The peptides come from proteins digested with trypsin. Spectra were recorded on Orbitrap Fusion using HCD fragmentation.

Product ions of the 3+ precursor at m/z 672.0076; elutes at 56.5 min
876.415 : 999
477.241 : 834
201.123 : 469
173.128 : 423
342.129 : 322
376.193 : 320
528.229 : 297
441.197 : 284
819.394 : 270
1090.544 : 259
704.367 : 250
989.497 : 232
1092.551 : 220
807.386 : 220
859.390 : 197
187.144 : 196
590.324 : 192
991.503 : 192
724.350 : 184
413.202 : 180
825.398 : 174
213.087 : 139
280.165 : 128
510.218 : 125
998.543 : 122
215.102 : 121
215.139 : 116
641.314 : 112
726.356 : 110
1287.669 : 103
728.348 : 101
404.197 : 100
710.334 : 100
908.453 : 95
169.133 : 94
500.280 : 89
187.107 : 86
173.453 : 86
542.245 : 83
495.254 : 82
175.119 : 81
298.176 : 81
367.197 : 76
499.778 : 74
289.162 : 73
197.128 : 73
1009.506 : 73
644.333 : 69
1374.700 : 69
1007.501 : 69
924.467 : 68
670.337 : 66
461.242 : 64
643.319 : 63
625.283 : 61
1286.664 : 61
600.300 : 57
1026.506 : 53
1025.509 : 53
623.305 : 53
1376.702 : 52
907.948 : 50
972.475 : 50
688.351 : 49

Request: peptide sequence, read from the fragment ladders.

The precursor's neutral mass is 2013.001 Da, given m/z 672.0076 and charge 3+.

Start at 19.018 (water plus a proton) and follow the y series from the C-terminus:
y1 175.119: +156.101 = R
y2 289.162: +114.043 = N
y3 376.193: +87.031 = S
y4 477.241: +101.048 = T
y5 590.324: +113.083 = L/I
y6 704.367: +114.043 = N
y7 819.394: +115.027 = D
y8 876.415: +57.021 = G
y9 989.497: +113.082 = L/I
y10 1090.544: +101.047 = T
y12 1286.664: +196.120 = a gap that fits P + V (order open)
MH+ - last y ion: 727.34 = a gap, not read here

The b-ion series, read from the N-terminus, with a start of 1.007 (one proton):
b2 201.123: +200.116 = a gap that fits L/I + S, or T + V (order open)
b3 298.176: +97.053 = P
b4 413.202: +115.026 = D
b5 542.245: +129.043 = E
b6 641.314: +99.069 = V
b7 728.348: +87.034 = S
b8 825.398: +97.050 = P
b9 924.467: +99.069 = V
b10 1025.509: +101.042 = T

Result: {200.116}PDEVSPVTLGDNLTSNR, incomplete where a mass is shown. I and L are not distinguished.

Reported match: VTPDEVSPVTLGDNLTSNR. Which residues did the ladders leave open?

Gap 200.116 -> VT (200.116)
Calculated mass 2013.001 Da; observed 2013.001 Da.

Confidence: 99%
Fragment matches:
175.119 y1+
289.162 y2+
376.193 y3+
477.241 y4+
590.324 y5+
704.367 y6+
819.394 y7+
876.415 y8+
989.497 y9+
495.254 y9++
1090.544 y10+
1286.664 y12+
201.123 b2+
298.176 b3+
413.202 b4+
542.245 b5+
641.314 b6+
728.348 b7+
825.398 b8+
924.467 b9+
1025.509 b10+
859.390 y8-NH3+
972.475 y9-NH3+
280.165 b3-H2O+
623.305 b6-H2O+
710.334 b7-H2O+
807.386 b8-H2O+
1007.501 b10-H2O+
173.128 a2+
169.133 internal-PV-CO
187.107 internal-VS
187.144 internal-TL-CO
197.128 internal-PV
213.087 internal-PD
215.139 internal-TL
342.129 internal-PDE
441.197 internal-PDEV
528.229 internal-PDEVS
625.283 internal-PDEVSP
1026.506 b10+ iso1